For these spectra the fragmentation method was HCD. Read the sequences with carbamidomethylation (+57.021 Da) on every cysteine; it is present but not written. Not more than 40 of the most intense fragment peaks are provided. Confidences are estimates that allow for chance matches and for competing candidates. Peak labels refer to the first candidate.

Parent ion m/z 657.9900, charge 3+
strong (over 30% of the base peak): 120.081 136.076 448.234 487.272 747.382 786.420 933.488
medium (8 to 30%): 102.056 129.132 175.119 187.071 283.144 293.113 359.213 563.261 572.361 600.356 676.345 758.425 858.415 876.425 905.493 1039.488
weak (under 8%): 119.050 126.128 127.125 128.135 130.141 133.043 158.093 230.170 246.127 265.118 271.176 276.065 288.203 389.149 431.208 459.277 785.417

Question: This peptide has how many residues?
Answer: It has 16 residues.

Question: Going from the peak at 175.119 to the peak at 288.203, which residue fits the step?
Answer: Here the gap is 113.084, a match for leucine or isoleucine (L/I) with its residue mass of 113.084.

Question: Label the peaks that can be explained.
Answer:
  175.119 y1
  288.203 y2
  448.234 y3
  563.261 y4
  676.345 y5
  747.382 y6
  876.425 y7
  1039.488 y8
  158.093 y1-17
  271.176 y2-17
  431.208 y3-17
  858.415 y7-18
  187.071 internal GE
  265.118 internal YE-28
  276.065 internal DC
  293.113 internal YE
  389.149 internal LDC
  102.056 immonium E
  120.081 immonium F
  133.043 immonium C(cam)
  136.076 immonium Y

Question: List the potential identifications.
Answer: TKEQLGEFYEALDCLR (99%)

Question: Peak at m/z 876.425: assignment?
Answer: The peak at m/z 876.425 belongs to y7, i.e. the last 7 residues (EALDCLR), charge 1+.

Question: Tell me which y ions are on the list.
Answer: y1, y2, y3, y4, y5, y6, y7 and y8.

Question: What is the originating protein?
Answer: Alpha-1-acid glycoprotein 1 (ORM1, P02763), residues 152 to 167.

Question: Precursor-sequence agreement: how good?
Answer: A theoretical m/z of 657.9875 puts the error at +3.7 ppm.